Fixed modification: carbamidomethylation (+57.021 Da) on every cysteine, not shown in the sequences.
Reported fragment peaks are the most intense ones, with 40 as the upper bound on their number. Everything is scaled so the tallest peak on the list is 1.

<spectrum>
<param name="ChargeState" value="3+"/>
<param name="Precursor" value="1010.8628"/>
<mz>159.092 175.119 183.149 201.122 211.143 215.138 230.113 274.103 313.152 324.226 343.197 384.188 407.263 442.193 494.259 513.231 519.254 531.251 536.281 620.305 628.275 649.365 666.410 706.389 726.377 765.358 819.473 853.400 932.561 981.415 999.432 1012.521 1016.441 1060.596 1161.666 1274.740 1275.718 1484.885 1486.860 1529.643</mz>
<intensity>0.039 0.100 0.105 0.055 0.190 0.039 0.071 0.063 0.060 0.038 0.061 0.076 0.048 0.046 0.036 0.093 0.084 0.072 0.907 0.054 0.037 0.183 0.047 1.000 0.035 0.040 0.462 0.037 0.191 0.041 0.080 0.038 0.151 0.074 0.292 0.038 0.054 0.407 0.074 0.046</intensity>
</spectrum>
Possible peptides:
1) SDAASVNWNAPSQAFPLITQLLGLPTYR, good, 90%
Chemical formula: C138H212N36O41
Calculated monoisotopic mass: 3029.5611 Da
Error: +1.8 ppm
Matched intensity: 84%
Backbone bonds with an ion: 11 of 27
Order not shown by the fragments: S1-A3, A4-A10, P11-F15, P16-L17, T19-Q20, P25-Y27
Annotation:
159.092  immonium W
175.119  y1+
183.149  int(PL-CO)
211.143  int(PL)
215.138  int(IT)
230.113  int(TQ)
274.103  b3+
313.152  int(PSQ)
324.226  int(PLI)
343.197  int(ITQ)
384.188  int(APSQ)
513.231  b6-H2O+
519.254  y4-NH3+
536.281  y4+
649.365  y5+
706.389  y6+
819.473  y7+
932.561  y8+
1016.441  b10+
1161.666  y10+
1274.740  y11+
1484.885  y13+

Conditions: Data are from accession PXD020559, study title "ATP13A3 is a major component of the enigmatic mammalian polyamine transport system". The sample derives from Cricetulus griseus. The enzyme used for digestion was trypsin. Instrument | Q Exactive HF. Peaks come from MaxQuant's processed lists, in which most multiply charged fragments are given as 1+.